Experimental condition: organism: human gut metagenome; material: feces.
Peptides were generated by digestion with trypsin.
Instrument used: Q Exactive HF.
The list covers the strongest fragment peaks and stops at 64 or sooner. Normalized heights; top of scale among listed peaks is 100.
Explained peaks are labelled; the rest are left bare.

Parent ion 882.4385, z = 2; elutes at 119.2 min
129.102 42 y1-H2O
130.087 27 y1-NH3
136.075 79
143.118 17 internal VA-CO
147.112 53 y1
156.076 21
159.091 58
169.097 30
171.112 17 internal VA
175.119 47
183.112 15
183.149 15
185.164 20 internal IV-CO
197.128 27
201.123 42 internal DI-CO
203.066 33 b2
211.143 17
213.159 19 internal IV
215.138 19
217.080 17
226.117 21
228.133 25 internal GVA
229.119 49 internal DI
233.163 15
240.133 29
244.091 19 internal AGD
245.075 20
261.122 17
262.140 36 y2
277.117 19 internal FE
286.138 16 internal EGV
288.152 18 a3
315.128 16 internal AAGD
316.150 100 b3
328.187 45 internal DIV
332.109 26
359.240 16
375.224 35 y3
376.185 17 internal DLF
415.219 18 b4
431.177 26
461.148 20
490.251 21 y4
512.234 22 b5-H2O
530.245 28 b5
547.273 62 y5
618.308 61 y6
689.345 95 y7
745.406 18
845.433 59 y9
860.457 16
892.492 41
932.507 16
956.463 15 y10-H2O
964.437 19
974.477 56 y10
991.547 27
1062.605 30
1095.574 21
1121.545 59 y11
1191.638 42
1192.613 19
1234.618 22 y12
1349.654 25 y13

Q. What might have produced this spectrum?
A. SDIVDLFEGVAAGDLDK (prob. 99%)

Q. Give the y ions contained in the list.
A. y1, y2, y3, y4, y5, y6, y7, y9, y10, y11, y12 and y13.

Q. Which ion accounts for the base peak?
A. Peak m/z 316.150 -> b3: the first 3 residues (SDI), charge 1+.

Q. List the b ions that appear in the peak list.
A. b2, b3, b4 and b5.

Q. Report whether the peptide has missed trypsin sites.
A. No site was missed.